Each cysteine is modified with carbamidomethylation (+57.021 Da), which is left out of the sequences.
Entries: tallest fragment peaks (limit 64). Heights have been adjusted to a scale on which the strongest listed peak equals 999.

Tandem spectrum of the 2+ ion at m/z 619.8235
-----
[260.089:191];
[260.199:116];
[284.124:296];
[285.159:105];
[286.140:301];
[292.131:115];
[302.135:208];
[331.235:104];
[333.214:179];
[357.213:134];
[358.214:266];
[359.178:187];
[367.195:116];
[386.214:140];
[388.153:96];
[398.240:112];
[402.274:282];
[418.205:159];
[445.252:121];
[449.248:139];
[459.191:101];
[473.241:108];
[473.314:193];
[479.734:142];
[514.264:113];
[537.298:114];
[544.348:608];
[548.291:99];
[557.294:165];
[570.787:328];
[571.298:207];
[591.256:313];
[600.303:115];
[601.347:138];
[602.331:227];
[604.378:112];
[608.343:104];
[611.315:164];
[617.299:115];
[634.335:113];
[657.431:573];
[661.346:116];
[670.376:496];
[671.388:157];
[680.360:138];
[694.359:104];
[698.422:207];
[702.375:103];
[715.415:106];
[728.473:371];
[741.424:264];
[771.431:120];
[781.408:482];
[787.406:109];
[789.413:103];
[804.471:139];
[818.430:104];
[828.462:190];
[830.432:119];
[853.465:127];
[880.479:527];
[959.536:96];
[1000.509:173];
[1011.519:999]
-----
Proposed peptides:
* NIMVTYDGVVK (secure, 99%)
Molecular formula: C55H91N13O17S; Error: -4.2 ppm; Explained intensity: 23%; Bond coverage: 5 of 10; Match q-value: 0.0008; Protein: Serine/threonine kinase family protein (MXAN_0018, Q1DGC2); Position in protein: 168-178; Neutral mass: 1237.632 Da
Peak labels: 359.178 b3, 402.274 y4, 445.252 int IMVT, 611.315 precursor-NH3++, 680.360 y6, 781.408 y7, 880.479 y8, 1011.519 y9

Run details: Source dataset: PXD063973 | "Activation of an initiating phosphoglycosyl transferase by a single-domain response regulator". Species sampled: Myxococcus xanthus DK 1622. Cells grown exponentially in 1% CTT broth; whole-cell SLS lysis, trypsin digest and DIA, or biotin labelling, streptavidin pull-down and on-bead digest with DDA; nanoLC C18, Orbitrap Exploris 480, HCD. Sample conditions: strain: DK1622 background; material: cells. Digested with trypsin. Spectra were acquired by HCD fragmentation; the instrument was Orbitrap Exploris 480.